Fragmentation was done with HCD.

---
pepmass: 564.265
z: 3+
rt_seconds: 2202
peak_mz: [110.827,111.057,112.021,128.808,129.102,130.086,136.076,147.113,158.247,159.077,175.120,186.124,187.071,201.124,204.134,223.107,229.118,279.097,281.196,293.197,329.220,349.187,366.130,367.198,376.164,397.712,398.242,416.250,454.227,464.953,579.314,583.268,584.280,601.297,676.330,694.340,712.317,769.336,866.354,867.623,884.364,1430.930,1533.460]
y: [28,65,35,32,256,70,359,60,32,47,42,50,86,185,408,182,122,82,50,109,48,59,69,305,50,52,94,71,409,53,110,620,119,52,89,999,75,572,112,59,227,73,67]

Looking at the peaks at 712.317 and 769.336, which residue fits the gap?
That is a gap of 57.019, so it matches glycine (G) (residue mass 57.021).

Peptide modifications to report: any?
No modifications to list.

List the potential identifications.
* KSISYDLDGEESYGK, confident

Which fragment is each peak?
y1-H2O (129.102) | y1-NH3 (130.086) | imm Y (136.076) | y1 (147.113) | int. GE-CO (159.077) | y2-H2O (186.124) | int. GE (187.071) | int. SI (201.124) | y2 (204.134) | int. DL (229.118) | int. YD (279.097) | b3 (329.220) | y3-H2O (349.187) | int. SYD (366.130) | y3 (367.198) | y7-H2O^2 (376.164) | b4-H2O (398.242) | b4 (416.250) | y4 (454.227) | b5 (579.314) | y5 (583.268) | b6-H2O (676.330) | b6 (694.340) | y6 (712.317) | y7 (769.336) | y8-H2O (866.354) | y8 (884.364)

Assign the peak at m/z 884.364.
m/z: 884.364 | Ion: y8 | Description: the last 8 residues (DGEESYGK), charge 1+

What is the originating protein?
Fin bud initiation factor homolog (FIBIN, Q8TAL6), residues 103 to 117.

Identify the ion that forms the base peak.
m/z: 694.340 | Ion: b6 | Description: the first 6 residues (KSISYD), charge 1+

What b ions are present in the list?
b3, b4, b5 and b6.